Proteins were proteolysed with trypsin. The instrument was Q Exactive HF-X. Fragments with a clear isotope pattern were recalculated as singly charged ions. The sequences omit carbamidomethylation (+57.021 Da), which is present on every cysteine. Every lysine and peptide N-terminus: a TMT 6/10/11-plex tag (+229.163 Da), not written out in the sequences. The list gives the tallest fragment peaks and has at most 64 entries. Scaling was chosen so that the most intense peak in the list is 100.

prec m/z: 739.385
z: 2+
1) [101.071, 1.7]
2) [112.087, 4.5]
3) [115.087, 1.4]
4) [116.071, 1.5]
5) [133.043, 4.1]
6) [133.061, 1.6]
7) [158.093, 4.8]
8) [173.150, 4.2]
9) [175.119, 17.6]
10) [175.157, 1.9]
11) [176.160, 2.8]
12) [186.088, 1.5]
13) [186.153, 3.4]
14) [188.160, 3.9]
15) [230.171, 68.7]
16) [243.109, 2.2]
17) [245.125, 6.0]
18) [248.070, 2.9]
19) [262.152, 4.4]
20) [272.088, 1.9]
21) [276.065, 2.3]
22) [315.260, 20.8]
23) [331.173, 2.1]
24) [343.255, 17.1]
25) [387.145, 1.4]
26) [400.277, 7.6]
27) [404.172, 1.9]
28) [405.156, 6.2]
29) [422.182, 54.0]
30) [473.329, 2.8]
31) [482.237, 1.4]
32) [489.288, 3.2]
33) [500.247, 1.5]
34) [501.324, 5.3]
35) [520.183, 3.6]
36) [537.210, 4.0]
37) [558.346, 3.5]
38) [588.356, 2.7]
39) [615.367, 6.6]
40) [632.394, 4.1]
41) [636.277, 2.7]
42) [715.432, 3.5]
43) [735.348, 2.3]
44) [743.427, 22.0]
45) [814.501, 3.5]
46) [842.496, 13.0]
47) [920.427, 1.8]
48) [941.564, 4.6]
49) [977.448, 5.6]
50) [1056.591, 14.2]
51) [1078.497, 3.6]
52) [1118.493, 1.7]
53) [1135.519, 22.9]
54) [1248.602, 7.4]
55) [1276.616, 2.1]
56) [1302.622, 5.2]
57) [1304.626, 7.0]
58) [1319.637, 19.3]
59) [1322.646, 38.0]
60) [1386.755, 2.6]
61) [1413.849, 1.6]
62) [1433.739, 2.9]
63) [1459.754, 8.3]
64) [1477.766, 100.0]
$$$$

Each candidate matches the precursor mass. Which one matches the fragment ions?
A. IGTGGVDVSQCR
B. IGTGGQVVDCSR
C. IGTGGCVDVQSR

Best fit: B
The counts of b and y ions that match are 10 for A, 19 for B and 11 for C.

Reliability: 99%
Interpreted peaks:
imm Q	101.07
imm R-NH3	112.09
imm C(cam)	133.04
y(1)-NH3	158.09
y(1)	175.12
internal GQ	186.09
intact tag	230.17
internal GGQ	243.11
y(2)-NH3	245.13
internal CS	248.07
y(2)	262.15
internal DC	276.07
a(1)	315.26
b(1)	343.26
b(2)	400.28
y(3)-H2O	404.17
y(3)-NH3	405.16
y(3)	422.18
a(3)	473.33
b(3)	501.32
y(4)-NH3	520.18
y(4)	537.21
b(4)	558.35
b(5)	615.37
y(5)	636.28
a(6)	715.43
y(6)	735.35
b(6)	743.43
a(7)	814.50
b(7)	842.50
y(8)	920.43
b(8)	941.56
y(9)	977.45
b(9)	1056.59
y(10)	1078.50
y(11)-NH3	1118.49
y(11)	1135.52
precursor	1477.77